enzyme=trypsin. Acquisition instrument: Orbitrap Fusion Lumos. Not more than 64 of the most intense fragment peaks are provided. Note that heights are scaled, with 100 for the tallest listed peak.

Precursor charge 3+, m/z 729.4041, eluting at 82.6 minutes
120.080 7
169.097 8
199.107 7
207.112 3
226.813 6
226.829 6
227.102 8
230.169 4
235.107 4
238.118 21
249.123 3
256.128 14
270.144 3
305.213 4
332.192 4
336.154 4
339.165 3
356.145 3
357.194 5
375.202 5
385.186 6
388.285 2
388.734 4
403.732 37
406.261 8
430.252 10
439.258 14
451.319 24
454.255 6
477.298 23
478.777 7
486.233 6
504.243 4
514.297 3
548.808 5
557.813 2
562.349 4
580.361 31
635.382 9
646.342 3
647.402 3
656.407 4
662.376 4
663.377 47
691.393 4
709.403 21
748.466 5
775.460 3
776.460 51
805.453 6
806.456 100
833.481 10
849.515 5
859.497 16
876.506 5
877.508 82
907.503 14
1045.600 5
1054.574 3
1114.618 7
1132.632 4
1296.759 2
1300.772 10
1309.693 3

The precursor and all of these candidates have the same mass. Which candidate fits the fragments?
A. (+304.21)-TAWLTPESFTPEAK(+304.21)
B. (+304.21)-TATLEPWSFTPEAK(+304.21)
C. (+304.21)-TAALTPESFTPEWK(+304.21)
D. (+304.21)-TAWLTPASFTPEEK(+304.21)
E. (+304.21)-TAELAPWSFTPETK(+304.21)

Candidate D.

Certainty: confident
Peaks accounted for:
- 451.32: y1
- 580.36: y2
- 709.40: y3
- 806.46: y4
- 403.73: y4²⁺
- 907.50: y5
- 454.26: y5²⁺
- 1054.57: y6
- 1309.69: y9
- 406.26: b1
- 477.30: b2
- 663.38: b3
- 776.46: b4
- 877.51: b5
- 1045.60: b7
- 1132.63: b8
- 562.35: y2-H2O
- 691.39: y3-H2O
- 646.34: y9-H2O²⁺
- 859.50: b5-H2O
- 1114.62: b8-H2O
- 635.38: a3
- 748.47: a4
- 849.52: a5
- 169.10: internal PA
- 199.11: internal TP
- 207.11: internal SF-CO
- 227.10: internal PE
- 235.11: internal SF
- 238.12: internal PAS-H2O
- 249.12: internal FT
- 256.13: internal PAS
- 270.14: internal TPA
- 336.15: internal SFT
- 356.15: internal PEE
- 504.24: internal PASFT
- 120.08: imm(F)
- 305.21: cleaved tag